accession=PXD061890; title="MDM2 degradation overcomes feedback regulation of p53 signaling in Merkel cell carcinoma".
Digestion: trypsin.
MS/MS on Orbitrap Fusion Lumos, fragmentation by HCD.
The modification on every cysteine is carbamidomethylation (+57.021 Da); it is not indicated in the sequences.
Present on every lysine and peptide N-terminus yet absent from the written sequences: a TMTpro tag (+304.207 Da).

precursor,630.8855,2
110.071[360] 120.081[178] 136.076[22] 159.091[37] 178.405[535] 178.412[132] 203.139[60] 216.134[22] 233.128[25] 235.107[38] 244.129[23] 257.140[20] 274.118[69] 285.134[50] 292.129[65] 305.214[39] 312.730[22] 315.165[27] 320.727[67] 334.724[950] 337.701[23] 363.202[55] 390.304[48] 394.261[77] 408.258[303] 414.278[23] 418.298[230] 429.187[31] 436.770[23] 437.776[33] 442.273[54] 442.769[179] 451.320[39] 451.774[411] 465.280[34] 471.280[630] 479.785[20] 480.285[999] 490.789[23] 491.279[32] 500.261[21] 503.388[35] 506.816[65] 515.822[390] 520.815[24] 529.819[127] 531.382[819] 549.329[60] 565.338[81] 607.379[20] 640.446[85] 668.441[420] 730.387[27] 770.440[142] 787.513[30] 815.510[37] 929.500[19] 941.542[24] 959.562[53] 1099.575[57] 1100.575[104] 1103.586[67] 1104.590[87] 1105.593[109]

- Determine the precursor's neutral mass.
  Take the m/z, subtract 1.00728, multiply what remains by 2, and you get 1259.756 Da.

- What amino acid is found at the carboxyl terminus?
  L/I (leucine or isoleucine).

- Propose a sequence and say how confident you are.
    LIHFSGVAL (99%)

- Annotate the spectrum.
    203.139 y2
  730.387 y7
  418.298 b1
  531.382 b2
  668.441 b3
  815.510 b4
  408.258 b4²⁺
  451.774 b5²⁺
  959.562 b6
  480.285 b6²⁺
  529.819 b7²⁺
  565.338 b8²⁺
  442.769 b5-H2O²⁺
  471.280 b6-H2O²⁺
  520.815 b7-H2O²⁺
  390.304 a1
  503.388 a2
  640.446 a3
  787.513 a4
  235.107 internal FS
  244.129 internal SGV
  257.140 internal HF-CO
  274.118 internal FSG-H2O
  285.134 internal HF
  292.129 internal FSG
  315.165 internal SGVA
  429.187 internal HFSG
  110.071 Imm-H
  120.081 Imm-F
  305.214 tag ion